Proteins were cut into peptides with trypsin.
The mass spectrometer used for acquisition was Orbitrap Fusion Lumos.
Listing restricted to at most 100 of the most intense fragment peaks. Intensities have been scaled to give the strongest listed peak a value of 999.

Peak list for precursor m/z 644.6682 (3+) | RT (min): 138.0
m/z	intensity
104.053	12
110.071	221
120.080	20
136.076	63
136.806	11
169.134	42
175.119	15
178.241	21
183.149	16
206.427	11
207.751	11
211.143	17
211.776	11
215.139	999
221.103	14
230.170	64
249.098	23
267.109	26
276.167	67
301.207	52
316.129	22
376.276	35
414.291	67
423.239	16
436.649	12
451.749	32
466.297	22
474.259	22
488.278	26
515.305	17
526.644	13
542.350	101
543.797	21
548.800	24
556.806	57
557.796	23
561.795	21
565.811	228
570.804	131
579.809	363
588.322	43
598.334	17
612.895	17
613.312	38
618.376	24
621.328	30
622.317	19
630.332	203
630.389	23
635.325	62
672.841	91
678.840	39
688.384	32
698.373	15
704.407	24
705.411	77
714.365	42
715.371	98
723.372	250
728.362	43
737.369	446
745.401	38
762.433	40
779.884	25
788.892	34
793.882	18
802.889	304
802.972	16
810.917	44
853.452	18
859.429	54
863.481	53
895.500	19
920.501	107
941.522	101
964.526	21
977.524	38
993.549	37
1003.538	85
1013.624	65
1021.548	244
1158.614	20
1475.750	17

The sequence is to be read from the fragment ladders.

Precursor neutral mass is 1930.983 Da (m/z 644.6682, charge state 3+).

Series: b; read from: N-terminus; start: a proton (1.007):
b1 301.207: +300.200 = A with the terminal +229.16
b2 414.291: +113.084 = L/I
b3 542.350: +128.059 = Q
b4 705.411: +163.061 = Y
b5 762.433: +57.022 = G
b6 863.481: +101.048 = T
b7 920.501: +57.020 = G
b8 1021.548: +101.047 = T
b9 1158.614: +137.066 = H
Mass difference, last b ion to MH+ minus H2O: 755.37 = an open gap

Result: (tmt)-ALQYGTGTH(755.37 Da), incomplete where a mass is shown. L = Leu or Ile.

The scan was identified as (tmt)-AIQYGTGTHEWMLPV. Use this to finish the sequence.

The gap of 755.37 is EWMLPV, calculated 755.368.
Its calculated mass is 1930.981 Da, and the precursor gives 1930.983.

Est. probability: 0.99
Explained peaks: 215.139 (y2 +PV); 301.207 (b1 +(tmt)-A); 414.291 (b2 +I); 542.350 (b3 +Q); 705.411 (b4 +Y); 762.433 (b5 +G); 863.481 (b6 +T); 920.501 (b7 +G); 1021.548 (b8 +T); 1158.614 (b9 +H); 579.809 (b9 2+); 737.369 (b11 2+ +EW); 802.889 (b12 2+ +M); 859.429 (b13 2+ +L); 688.384 (b4-NH3); 745.401 (b5-NH3); 1003.538 (b8-H2O); 570.804 (b9-H2O 2+); 635.325 (b10-H2O 2+); 728.362 (b11-H2O 2+); 793.882 (b12-H2O 2+); 993.549 (a8); 183.149 (LP-CO internal); 211.143 (LP internal); 249.098 (HE-H2O internal); 267.109 (HE internal); 316.129 (EW internal); 104.053 (Imm-M); 110.071 (Imm-H); 136.076 (Imm-Y); 230.170 (whole tag)